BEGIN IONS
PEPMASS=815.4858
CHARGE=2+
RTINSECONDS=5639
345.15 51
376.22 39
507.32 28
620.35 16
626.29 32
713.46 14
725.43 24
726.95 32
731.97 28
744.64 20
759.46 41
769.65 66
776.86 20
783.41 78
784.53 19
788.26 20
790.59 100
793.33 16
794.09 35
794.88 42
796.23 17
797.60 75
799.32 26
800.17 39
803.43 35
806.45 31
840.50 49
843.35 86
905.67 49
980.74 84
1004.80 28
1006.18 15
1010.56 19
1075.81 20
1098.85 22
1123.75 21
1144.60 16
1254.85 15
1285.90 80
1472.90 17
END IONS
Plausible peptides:
1. [TMT6plex]-DPLAVDK[Acetyl]IMK[TMT6plex]: 0.99
Elemental formula: C68[13C]8H130N14[15N]2O20S | Calculated monoisotopic mass: 1628.9577 Da | Backbone bonds with an ion: 8 of 9 | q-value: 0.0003 | Source protein: Protein S100-A10 (S100A10, P60903) | Position in protein: 48-57 | Organism: Homo sapiens | Measured neutral mass: 1628.957 Da | Residues whose order the peaks leave open: P2-L3
Peak identities:
376.22 → y1
507.32 → y2
620.35 → y3
790.59 → y4
905.67 → y5
1004.80 → y6
1075.81 → y7
1285.90 → y9
345.15 → b1
626.29 → b4
725.43 → b5
840.50 → b6
1010.56 → b7
1123.75 → b8
1254.85 → b9
806.45 → p-H2O^2

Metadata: Sample species: Homo sapiens. Sample details: material: cells; health: high grade serous ovarian cancer; extract: acetyl-lysine peptide enrichment (acetylome); multiplexed conditions: cell line pairs (platinum-sensitive and resistant), carboplatin 8 h, 24 h or vehicle, plus bridge channel. The digesting enzyme was trypsin. The instrument in this experiment was Orbitrap Fusion; ions were fragmented by CID. The fragment scans are low resolution (about ±0.5 m/z).